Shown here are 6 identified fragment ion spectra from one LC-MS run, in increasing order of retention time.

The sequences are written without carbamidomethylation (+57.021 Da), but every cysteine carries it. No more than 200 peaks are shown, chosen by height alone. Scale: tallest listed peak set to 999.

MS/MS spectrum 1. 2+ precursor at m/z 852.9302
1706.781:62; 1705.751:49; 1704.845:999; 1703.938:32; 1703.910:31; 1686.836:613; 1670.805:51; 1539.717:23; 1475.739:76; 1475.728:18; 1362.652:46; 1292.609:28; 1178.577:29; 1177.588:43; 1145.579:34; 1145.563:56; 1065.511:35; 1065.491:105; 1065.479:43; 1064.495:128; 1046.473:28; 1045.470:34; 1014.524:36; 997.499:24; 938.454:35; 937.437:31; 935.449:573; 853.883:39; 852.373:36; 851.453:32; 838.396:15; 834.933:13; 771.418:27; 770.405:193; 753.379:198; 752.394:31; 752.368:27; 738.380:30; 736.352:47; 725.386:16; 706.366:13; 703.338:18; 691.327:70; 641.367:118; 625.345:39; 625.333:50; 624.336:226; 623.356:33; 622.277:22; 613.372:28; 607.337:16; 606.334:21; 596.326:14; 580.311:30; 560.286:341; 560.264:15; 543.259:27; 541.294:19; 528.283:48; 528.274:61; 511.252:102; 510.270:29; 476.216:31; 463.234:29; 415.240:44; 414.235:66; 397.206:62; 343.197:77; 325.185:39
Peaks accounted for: 463.23 [y4], 560.29 [y5 +P], 691.33 [y6 +M], 838.40 [y7 +F], 935.45 [y8 +P], 1064.50 [y9 +E], 1362.65 [y12 +ANL], 1475.74 [y13 +I], 738.38 [y13++], 343.20 [b3 +QTI], 414.24 [b4 +A], 528.27 [b5 +N], 641.37 [b6 +L], 770.41 [b7 +E], 1014.52 [b9 +PF], 1145.56 [b10 +M], 543.26 [y5-NH3], 325.19 [b3-H2O], 397.21 [b4-NH3], 510.27 [b5-H2O], 511.25 [b5-NH3], 623.36 [b6-H2O], 624.34 [b6-NH3], 752.39 [b7-H2O], 753.38 [b7-NH3], 997.50 [b9-NH3], 613.37 [a6], 1704.85 [p], 625.35 [b6-NH3 isotope], 1065.49 [y9 isotope]
Possible peptides:
- QTIANLEPFMPQGMK, 99%
Theoretical neutral mass: 1703.8375 Da

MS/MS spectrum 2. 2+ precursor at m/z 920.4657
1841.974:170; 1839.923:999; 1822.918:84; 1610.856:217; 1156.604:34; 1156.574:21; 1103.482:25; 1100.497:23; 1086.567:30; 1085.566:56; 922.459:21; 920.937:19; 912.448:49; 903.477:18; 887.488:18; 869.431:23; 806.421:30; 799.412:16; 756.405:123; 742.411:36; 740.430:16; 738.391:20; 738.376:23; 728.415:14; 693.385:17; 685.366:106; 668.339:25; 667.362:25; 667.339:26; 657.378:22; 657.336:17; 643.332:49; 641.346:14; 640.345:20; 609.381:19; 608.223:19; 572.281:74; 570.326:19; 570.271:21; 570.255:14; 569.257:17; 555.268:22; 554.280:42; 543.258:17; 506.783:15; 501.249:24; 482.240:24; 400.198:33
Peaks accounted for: 609.38 [y5], 740.43 [y6 +M], 887.49 [y7 +F], 1610.86 [y13], 569.26 [b5], 1100.50 [b9], 1839.92 [p]
Possible peptides:
- NDPELQQQFMHALLR, 90%
Theoretical neutral mass: 1838.9098 Da
Looks chimeric with: WVNTAIAPM(ox)VVGDNLPK, charge 2, m/z 920.99; its peaks: 400.20 [b3], 572.28 [b5], 685.37 [b6], 742.41 [y7], 756.41 [b7], 1085.57 [y10], 1156.60 [y11]

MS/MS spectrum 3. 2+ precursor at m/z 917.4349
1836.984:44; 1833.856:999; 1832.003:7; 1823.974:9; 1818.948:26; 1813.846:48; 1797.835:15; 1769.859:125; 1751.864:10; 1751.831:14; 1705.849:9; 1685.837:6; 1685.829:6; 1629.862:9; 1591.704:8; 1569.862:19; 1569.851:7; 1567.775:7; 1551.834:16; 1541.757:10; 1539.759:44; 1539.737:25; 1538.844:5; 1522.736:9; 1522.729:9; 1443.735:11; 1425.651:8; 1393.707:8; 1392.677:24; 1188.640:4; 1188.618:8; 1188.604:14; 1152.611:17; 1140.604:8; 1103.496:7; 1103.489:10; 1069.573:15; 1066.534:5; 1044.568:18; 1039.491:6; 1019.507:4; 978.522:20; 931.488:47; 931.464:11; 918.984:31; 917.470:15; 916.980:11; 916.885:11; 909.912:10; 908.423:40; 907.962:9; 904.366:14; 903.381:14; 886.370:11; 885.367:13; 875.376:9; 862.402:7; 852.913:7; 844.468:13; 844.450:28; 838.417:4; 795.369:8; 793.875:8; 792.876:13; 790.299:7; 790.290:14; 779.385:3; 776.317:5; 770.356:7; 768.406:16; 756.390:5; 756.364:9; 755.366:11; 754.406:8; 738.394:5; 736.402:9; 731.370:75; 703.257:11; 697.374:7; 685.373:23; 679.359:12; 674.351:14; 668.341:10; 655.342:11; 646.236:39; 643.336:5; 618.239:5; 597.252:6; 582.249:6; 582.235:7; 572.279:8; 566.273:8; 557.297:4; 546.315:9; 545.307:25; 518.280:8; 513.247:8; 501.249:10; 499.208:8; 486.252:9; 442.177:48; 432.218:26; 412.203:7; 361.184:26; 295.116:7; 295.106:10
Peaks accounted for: 361.18 [y3 +GER], 432.22 [y4 +A], 545.31 [y5 +L], 674.35 [y6 +E], 731.37 [y7 +G], 844.45 [y8 +L], 931.49 [y9 +S], 1044.57 [y10 +L], 1188.60 [y12 +GS], 668.34 [y13++ +M(ox)], 1392.68 [y14 +G], 1539.74 [y15 +F], 295.12 [b2 +M(ox)F], 442.18 [b3 +F], 499.21 [b4 +G], 646.24 [b5 +M(ox)], 703.26 [b6 +G], 790.29 [b7 +S], 903.38 [b8 +L], 1103.49 [b10 +SL], 557.30 [y11-H2O++], 1522.73 [y15-NH3], 582.24 [b5-CH4SO], 885.37 [b8-H2O], 1039.49 [b10-CH4SO], 618.24 [a5], 875.38 [a8], 908.42 [p-H2O++], 1833.86 [p], 546.32 [y5 isotope], 886.37 [b8-H2O isotope]
Possible peptides:
- M(ox)FFGM(ox)GSLSLGELAGER, 99%
Theoretical neutral mass: 1832.8437 Da

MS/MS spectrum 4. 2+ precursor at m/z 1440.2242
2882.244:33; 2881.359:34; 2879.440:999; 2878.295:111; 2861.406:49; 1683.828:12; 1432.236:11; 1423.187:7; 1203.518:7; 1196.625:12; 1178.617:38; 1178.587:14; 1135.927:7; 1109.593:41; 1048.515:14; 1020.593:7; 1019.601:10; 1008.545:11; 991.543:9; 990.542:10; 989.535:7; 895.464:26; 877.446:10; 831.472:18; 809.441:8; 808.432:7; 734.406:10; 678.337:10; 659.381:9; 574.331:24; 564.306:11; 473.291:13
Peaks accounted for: 473.29 [y4], 574.33 [y5 +T], 831.47 [y8 +SGI], 989.54 [y10 +GT], 1683.83 [y16], 564.31 [b5], 808.43 [b7 +ML], 895.46 [b8 +S], 1008.55 [b9 +L], 1109.59 [b10 +T], 1196.63 [b11 +S], 877.45 [b8-H2O], 990.54 [b9-H2O], 1178.62 [b11-H2O], 2879.44 [p], 991.54 [b9-H2O isotope]
Possible peptides:
- IYTSVMLSLTSPNPEEQGTSGITNALR, 90%
Theoretical neutral mass: 2878.4382 Da | Protein match: Minor capsid protein (A0A6M4B9U3)

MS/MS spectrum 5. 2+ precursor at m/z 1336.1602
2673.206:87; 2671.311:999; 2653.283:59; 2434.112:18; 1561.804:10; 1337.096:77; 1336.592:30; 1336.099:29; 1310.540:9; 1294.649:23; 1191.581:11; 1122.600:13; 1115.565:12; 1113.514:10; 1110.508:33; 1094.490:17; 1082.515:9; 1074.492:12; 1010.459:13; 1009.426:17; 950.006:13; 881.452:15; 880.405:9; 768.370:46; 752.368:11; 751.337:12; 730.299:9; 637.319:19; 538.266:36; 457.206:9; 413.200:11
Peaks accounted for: 538.27 [y4], 637.32 [y5 +V], 768.37 [y6 +M], 881.45 [y7 +I], 1122.60 [y10 +GLA], 1294.65 [y12 +GD], 1561.80 [y15 +PAV], 752.37 [b6], 880.41 [b7 +Q], 1110.51 [b9 +ET], 751.34 [y6-NH3], 1082.52 [y20-NH3++], 2671.31 [p]
Possible peptides:
- YVVENFQETPAVGDGLAIMVEAYR, 90%
Theoretical neutral mass: 2670.3000 Da

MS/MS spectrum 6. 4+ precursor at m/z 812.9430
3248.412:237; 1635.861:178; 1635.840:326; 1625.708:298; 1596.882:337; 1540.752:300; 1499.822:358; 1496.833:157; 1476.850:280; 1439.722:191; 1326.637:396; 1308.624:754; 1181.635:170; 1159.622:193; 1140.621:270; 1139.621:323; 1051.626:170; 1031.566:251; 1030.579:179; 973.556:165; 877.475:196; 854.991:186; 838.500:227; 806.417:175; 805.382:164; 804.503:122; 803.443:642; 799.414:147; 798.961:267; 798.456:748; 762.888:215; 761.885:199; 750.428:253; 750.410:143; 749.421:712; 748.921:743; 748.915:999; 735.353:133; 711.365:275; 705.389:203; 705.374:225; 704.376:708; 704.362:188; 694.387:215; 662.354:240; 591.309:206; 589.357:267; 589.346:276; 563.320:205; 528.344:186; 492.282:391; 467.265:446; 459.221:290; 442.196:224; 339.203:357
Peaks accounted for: 589.35 [y5], 704.38 [y6 +D], 803.44 [y7 +V], 973.56 [y9 +GL], 1030.58 [y10 +G], 1496.83 [y14], 748.92 [y14++], 798.46 [y15++ +V], 854.99 [y16++ +L], 591.31 [b6], 662.35 [b7 +A], 806.42 [b9 +GS], 1326.64 [b14], 1439.72 [b15 +L], 1540.75 [b16 +T], 1308.62 [b14-H2O], 1635.84 [b17-H2O], 563.32 [a6], 339.20 [internal PQL], 467.27 [internal PQLQ], 705.37 [y6 isotope], 749.42 [y14++ isotope], 798.96 [y15++ isotope]
Possible peptides:
- VTYGVAAGSANAYTLTLVPQLQGGLVDGMILR, 90%
Theoretical neutral mass: 3247.7275 Da | Protein match: Tail fiber protein (A0A6M4B7C7)

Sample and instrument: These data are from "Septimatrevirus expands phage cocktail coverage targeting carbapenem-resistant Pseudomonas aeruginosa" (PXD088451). Digestion enzyme: trypsin. Measured on timsTOF HT.